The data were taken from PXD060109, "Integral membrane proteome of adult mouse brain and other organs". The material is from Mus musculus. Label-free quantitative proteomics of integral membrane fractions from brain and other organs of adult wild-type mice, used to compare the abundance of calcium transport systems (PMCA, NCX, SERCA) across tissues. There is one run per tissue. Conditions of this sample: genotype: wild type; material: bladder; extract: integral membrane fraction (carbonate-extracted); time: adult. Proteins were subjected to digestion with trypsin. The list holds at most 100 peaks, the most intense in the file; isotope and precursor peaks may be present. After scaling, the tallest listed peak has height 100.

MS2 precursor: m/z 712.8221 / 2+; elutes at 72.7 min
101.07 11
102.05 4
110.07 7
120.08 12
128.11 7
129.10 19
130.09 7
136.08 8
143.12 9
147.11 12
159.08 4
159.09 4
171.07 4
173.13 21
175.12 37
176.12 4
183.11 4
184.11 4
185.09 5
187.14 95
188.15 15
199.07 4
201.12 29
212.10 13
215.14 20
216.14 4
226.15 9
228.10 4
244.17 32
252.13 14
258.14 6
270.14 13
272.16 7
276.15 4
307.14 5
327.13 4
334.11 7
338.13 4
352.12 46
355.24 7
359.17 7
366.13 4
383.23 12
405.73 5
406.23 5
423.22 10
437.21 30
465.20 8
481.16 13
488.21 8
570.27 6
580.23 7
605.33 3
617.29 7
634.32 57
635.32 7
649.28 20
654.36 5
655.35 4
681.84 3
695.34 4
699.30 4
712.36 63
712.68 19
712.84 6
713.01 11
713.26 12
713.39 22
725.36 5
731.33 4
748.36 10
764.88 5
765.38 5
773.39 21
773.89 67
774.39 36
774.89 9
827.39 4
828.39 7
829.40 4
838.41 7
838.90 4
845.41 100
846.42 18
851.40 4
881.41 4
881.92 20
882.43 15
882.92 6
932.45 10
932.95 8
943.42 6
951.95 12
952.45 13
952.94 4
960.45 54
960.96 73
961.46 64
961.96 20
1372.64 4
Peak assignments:
| m/z | ion |
|---|---|
| 147.11 | y1 |
| 276.15 | y2 |
| 423.22 | y3 |
| 634.32 | y5 |
| 748.36 | y6 |
| 845.41 | y7 |
| 960.45 | y8 |
| 201.12 | b2 |
| 352.12 | b3 |
| 465.20 | b4 |
| 580.23 | b5 |
| 129.10 | y1-18 |
| 130.09 | y1-17 |
| 258.14 | y2-18 |
| 617.29 | y5-17 |
| 731.33 | y6-17 |
| 828.39 | y7-17 |
| 943.42 | y8-17 |
| 183.11 | b2-18 |
| 334.11 | b3-18 |
| 173.13 | a2 |
| 437.21 | a4 |
| 327.13 | DPN internal |
| 359.17 | PNF internal |
| 366.13 | TC[+47.9847]I internal |
| 481.16 | TC[+47.9847]ID internal |
| 488.21 | PNFE internal |
| 570.27 | PNPNF internal |
| 102.05 | imm. E |
| 120.08 | imm. F |
| 635.32 | y5 isotope |
| 829.40 | y7-17 isotope |
| 846.42 | y7 isotope |
| 961.46 | y8 isotope |
Top candidate: VTC[+47.9847]IDPNPNFEK
ID confidence: 90%
PTMs: trioxidation on C3
Formula: C60H93N15O23S
Monoisotopic mass: 1423.6289 Da
Precursor mass error: +0.5 ppm
Observed mass: 1423.630 Da